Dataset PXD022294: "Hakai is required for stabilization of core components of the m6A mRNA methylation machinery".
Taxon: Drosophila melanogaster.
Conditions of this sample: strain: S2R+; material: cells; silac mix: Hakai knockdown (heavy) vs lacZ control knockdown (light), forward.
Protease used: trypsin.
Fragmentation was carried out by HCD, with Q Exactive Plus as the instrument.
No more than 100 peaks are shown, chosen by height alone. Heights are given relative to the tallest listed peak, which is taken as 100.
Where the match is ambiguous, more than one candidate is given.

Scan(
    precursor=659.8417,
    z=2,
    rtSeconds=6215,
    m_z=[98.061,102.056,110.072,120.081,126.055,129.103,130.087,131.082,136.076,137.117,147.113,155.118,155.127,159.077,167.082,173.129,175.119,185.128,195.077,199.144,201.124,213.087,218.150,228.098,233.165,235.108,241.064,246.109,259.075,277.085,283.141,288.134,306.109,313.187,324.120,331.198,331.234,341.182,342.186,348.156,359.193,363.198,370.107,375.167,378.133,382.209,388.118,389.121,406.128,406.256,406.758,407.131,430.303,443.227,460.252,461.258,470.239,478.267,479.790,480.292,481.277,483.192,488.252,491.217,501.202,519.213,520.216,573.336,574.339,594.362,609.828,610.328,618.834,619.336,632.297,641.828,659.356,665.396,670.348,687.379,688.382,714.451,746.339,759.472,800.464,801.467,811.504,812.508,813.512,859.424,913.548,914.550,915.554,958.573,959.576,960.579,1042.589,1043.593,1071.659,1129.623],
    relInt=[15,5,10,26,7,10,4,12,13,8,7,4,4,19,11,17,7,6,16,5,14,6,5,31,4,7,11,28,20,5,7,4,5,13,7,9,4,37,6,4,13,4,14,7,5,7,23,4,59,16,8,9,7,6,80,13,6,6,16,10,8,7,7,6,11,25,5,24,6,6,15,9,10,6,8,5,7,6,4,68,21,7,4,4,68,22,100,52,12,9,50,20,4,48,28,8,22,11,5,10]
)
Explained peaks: 175.119 (y1 +R), 363.198 (y3 +TS), 460.252 (y4 +P), 573.336 (y5 +L), 687.379 (y6 +N), 800.464 (y7 +L), 913.548 (y8 +L), 1042.589 (y9 +E), 1129.623 (y10 +S), 277.085 (b2 +[Acetyl]-M[Oxidation]S), 406.128 (b3 +E), 519.213 (b4 +L), 632.297 (b5 +L), 746.339 (b6 +N), 859.424 (b7 +L), 443.227 (y4-NH3), 670.348 (y6-NH3), 213.087 (b2-CH4SO), 259.075 (b2-H2O), 388.118 (b3-H2O), 501.202 (b4-H2O), 378.133 (a3), 491.217 (a4), 102.056 (immonium E), 389.121 (b3-H2O 13C), 407.131 (b3 13C), 461.258 (y4 13C), 520.216 (b4 13C), 574.339 (y5 13C), 688.382 (y6 13C), 801.467 (y7 13C), 914.550 (y8 13C), 915.554 (y8 13C2), 1043.593 (y9 13C)
Candidate peptides:
- [Acetyl]-M[Oxidation]SELLNLPTSR (high, 90%)
Modified residues: acetylation on the N-terminus and oxidation on M1
Formula: C55H95N15O20S
Calculated monoisotopic mass: 1317.6599 Da
Intensity explained: 43%
Cleavages seen: 9 of 10
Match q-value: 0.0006
Protein's organism: Drosophila melanogaster
Observed mass: 1317.669 Da